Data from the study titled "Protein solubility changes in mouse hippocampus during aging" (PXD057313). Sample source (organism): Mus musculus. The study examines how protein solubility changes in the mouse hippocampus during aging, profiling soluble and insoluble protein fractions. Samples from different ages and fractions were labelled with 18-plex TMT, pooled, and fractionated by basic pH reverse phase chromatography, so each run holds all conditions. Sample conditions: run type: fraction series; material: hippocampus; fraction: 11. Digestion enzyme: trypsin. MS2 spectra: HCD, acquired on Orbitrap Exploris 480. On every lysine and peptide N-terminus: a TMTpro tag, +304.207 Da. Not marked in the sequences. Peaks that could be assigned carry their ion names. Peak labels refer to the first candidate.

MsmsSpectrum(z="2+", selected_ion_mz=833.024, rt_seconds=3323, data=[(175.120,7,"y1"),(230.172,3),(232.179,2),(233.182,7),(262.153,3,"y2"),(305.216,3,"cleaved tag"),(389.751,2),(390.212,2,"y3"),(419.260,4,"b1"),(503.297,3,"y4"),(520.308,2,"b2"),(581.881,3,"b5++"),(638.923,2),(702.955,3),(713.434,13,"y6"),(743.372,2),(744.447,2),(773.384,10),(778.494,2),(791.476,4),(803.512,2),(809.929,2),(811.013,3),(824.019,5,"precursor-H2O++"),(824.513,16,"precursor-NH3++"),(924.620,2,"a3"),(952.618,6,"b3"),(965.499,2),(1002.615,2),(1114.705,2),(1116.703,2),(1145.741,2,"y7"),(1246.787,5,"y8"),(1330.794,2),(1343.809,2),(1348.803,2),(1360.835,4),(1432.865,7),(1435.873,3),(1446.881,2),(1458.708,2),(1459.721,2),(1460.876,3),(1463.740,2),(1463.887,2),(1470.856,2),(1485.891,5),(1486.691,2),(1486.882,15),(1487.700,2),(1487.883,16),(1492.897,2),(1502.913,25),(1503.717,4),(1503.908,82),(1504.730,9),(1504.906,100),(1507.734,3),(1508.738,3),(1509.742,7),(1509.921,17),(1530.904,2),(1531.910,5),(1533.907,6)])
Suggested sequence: NTKPLLQSR (99%)
Modified residues: only the fixed ones | Bonds covered: 7 of 8 | Residues whose order the peaks leave open: P4-L5